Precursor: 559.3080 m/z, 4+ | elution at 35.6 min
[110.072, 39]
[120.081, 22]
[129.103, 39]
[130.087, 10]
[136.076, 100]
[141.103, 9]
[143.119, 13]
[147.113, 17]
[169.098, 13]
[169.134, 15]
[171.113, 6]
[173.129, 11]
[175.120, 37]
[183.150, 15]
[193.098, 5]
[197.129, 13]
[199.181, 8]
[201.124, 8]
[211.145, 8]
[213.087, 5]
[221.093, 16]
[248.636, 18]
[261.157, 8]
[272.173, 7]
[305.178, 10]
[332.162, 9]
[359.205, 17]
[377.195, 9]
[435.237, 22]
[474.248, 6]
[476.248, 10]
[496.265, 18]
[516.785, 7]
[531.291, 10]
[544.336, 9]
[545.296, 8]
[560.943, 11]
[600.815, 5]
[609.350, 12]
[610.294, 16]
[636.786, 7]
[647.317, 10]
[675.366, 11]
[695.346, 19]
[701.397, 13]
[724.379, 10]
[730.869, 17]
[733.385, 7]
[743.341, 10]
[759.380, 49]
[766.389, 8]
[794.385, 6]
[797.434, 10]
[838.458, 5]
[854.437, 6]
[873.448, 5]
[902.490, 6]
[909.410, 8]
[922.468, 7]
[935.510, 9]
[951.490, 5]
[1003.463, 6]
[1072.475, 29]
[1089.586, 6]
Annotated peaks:
  175.120 y1
  531.291 y4
  701.397 y6
  838.458 y7
  935.510 y8
  516.785 y9++
  1089.586 y10
  545.296 y10++
  733.385 y13++
  797.434 y14++
  675.366 y18+++
  211.145 b2
  600.815 y11-NH3++
  724.379 y13-H2O++
  183.150 a2
  332.162 int PAY
  110.072 H immonium
  120.081 F immonium
  136.076 Y immonium
Peptide matches:
- IPPAYVKTFQGPPHGIQVER [very high]
Mods: none
Elemental formula: C104H160N28O27
Monoisotopic mass: 2233.2008 Da
Mass error: +0.9 ppm
Matched intensity: 37%
Backbone bonds with an ion: 10 of 19
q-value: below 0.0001
Observed mass: 2233.203 Da
Order not shown by the fragments: I1-P2, P3-V6, T8-Q10, G15-I16, Q17-E19

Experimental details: The digest was prepared with trypsin. The peptide ions were fragmented by HCD.